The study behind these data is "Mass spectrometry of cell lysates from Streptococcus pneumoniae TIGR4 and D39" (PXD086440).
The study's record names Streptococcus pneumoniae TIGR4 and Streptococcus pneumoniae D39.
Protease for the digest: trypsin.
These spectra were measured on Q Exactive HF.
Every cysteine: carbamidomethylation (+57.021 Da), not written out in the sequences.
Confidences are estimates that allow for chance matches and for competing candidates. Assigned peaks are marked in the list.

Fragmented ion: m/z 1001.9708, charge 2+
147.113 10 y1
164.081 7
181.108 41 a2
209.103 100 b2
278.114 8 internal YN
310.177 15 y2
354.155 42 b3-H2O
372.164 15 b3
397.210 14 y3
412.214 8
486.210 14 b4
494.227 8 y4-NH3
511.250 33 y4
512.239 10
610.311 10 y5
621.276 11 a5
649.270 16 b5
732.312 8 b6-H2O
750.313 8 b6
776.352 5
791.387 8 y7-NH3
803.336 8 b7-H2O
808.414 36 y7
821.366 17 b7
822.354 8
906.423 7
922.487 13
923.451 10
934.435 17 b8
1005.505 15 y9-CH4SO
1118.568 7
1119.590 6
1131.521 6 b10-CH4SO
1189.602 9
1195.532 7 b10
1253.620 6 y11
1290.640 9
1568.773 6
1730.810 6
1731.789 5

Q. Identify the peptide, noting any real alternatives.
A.
#1 HAYNYTAIM(+15.99)NPTVNSYK: 99%

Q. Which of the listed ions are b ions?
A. b2, b3, b4, b5, b6, b7, b8 and b10.

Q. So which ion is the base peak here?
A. m/z 209.103 = b2; the first 2 residues (HA), charge 1+.

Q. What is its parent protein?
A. Glutamine synthetase (glnA, A0A0H2ZNI4, Streptococcus pneumoniae), residues 285 to 301.

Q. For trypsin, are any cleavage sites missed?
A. There are none.